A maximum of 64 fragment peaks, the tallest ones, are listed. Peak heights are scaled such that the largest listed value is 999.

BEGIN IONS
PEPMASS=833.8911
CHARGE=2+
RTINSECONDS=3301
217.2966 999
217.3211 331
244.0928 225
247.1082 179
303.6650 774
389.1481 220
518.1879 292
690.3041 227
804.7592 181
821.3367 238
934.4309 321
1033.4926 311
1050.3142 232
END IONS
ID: QYNEVVLMADENNK (prob. 90%)
Molecular formula: C70H111N19O26S
Calculated monoisotopic mass: 1665.7668 Da
Precursor mass error: +0.5 ppm
Explained intensity: 36%
Annotated peaks: 389.1481 b3-17, 518.1879 b4-17, 690.3041 y6, 821.3367 y7, 934.4309 y8, 1033.4926 y9

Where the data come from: The material is from Streptococcus mutans serotype C. Streptococcus mutans wild type and deletion mutants of sortase A and the 4'-phosphopantetheinyl transferase Sfp were compared. These runs are the proteomes of cytoplasmic membrane preparations from each strain. The design tests how the gene deletions change the membrane proteome. Experimental condition: material: cytoplasmic membrane; medium: Terleckyj defined medium; genotype: wild type. The proteins had been digested by trypsin. Instrument used: Q Exactive HF.